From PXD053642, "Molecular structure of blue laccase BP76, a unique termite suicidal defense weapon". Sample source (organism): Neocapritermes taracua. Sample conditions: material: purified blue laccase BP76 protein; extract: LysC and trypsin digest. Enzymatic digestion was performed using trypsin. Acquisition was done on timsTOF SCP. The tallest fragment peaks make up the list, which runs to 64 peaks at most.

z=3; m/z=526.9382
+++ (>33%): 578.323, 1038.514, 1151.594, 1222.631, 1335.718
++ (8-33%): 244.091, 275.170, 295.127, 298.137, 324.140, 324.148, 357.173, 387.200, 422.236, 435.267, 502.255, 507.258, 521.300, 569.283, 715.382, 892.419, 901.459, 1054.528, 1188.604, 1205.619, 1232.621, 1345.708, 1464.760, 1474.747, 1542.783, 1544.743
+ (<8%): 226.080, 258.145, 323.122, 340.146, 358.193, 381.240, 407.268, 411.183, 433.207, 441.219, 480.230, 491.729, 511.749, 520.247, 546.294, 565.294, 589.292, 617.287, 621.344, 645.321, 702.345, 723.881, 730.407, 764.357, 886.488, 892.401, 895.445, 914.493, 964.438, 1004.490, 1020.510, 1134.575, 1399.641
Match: NELAIHWHGVFQK
Confidence in the match: firm, 99%
Elemental formula: C74H107N21O18
Theoretical neutral mass: 1577.8103 Da
Neutral mass: 1577.793 Da
Order not shown by the fragments: Q12-K13
Annotated peaks: 226.080: b(2)-H2O+ | 244.091: b(2)+ | 258.145: y(2)-NH3+ | 275.170: y(2)+ | 324.140: internal HW | 340.146: b(3)-NH3+ | 357.173: b(3)+ | 358.193: y(6)++ | 411.183: b(4)-NH3+ | 422.236: y(3)+ | 435.267: internal LAIH | 441.219: internal HGVF | 480.230: internal WHGV | 521.300: y(4)+ | 578.323: y(5)+ | 715.382: y(6)+ | 723.881: y(12)-H2O++ | 901.459: y(7)+ | 1038.514: y(8)+ | 1134.575: y(9)-NH3+ | 1151.594: y(9)+ | 1205.619: y(10)-NH3+ | 1222.631: y(10)+ | 1335.718: y(11)+ | 1464.760: y(12)+